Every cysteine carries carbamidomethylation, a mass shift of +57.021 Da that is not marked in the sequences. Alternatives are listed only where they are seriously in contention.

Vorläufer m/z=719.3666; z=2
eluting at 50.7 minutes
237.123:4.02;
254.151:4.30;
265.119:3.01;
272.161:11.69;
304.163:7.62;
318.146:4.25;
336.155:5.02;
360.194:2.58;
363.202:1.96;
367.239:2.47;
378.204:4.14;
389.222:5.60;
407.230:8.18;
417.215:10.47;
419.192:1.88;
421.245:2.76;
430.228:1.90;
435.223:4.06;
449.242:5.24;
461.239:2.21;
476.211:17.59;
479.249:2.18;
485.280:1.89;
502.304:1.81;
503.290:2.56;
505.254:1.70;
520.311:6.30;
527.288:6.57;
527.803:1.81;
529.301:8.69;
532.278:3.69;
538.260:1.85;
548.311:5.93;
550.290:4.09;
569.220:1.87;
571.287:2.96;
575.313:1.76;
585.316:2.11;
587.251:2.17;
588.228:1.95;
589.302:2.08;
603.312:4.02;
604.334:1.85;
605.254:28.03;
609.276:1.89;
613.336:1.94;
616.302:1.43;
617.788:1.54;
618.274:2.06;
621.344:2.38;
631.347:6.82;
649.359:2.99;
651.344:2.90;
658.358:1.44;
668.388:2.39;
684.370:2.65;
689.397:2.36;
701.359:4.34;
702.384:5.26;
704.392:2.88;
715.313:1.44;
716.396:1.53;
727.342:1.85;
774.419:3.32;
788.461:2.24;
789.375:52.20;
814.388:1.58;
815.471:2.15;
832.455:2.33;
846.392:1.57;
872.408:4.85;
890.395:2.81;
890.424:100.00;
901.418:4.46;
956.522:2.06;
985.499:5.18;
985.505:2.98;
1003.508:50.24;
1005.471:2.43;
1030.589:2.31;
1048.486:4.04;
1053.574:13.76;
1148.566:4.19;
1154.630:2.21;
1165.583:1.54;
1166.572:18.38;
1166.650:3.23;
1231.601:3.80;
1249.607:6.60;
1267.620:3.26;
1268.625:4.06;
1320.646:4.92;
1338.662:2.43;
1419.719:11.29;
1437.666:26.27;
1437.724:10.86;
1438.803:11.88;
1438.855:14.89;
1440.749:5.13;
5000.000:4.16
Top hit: VTAYLTAIEGDER (good); or VATYLTAIEGDER (speculative)
These differ by one swap of neighbours.
Modified residues: none | Molecular formula: C62H100N16O23 | Calculated monoisotopic mass: 1436.7147 Da | Error: +2.7 ppm | Share of listed intensity explained: 61% | Order not fixed by the main ion series: T2-A3, A7-I8, E12-R13
Fragment assignments for the leading candidate: b3-H2O = 254.15, b3 = 272.16, y2 = 304.16, int TAY-H2O = 318.15, int TAY = 336.16, int YLT-H2O = 360.19, int YLT = 378.20, a4 = 407.23, b4-H2O = 417.22, y3 = 419.19, b4 = 435.22, int TAYL = 449.24, y4 = 476.21, a5 = 520.31, b5 = 548.31, y5-NH3 = 588.23, y5 = 605.25, b6-H2O = 631.35, b6 = 649.36, b7-H2O = 702.38, y7 = 789.38, b8-H2O = 815.47, y8-H2O = 872.41, y8 = 890.42, y9-H2O = 985.50, y9 = 1003.51, y10-H2O = 1148.57, y10 = 1166.57, y12-H2O = 1320.65, y12 = 1338.66, prec = 1437.72

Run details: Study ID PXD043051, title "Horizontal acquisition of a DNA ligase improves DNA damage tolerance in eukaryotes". The sample material stems from Adineta vaga. Sample conditions: material: whole animal soluble protein extract. Enzyme used for proteolysis: trypsin. Note that the instrument was timsTOF Pro.